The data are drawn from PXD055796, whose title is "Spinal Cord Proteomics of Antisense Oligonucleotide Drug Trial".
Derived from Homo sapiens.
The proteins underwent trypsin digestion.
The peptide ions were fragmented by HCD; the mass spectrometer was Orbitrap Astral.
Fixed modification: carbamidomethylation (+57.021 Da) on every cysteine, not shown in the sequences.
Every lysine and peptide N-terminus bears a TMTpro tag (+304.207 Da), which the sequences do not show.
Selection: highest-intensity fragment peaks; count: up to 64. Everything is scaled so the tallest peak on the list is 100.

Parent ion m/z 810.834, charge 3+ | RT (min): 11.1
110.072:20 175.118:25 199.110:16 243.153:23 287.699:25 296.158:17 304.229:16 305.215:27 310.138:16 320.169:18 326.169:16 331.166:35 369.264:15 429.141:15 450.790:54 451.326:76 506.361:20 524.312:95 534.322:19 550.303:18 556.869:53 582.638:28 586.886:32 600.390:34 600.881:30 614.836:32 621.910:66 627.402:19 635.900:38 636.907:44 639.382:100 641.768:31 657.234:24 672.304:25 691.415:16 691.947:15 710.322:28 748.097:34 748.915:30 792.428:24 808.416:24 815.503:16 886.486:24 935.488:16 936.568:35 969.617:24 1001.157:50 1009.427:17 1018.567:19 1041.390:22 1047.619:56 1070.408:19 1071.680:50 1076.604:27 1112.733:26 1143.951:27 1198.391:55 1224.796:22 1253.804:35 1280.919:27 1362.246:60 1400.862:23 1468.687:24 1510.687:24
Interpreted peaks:
m/z 451.326: y1
m/z 639.382: y3
m/z 1047.619: y7
m/z 524.312: y7++
m/z 369.264: b1++
m/z 450.790: b2++
m/z 1112.733: b4
m/z 556.869: b4++
m/z 600.390: b5++
m/z 635.900: b6++
m/z 627.402: b6-NH3++
m/z 296.158: int. PPT
m/z 305.215: tag ion
Shortlist:
1. KYVISAIPPTLGMK (99%)
Modified residues: only the fixed ones
Calculated monoisotopic mass: 2429.4902 Da
Intensity explained: 31%
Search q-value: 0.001
Protein match: Amine oxidase [flavin-containing] B (MAOB, P27338)
Position in protein: 258-271
Species: Homo sapiens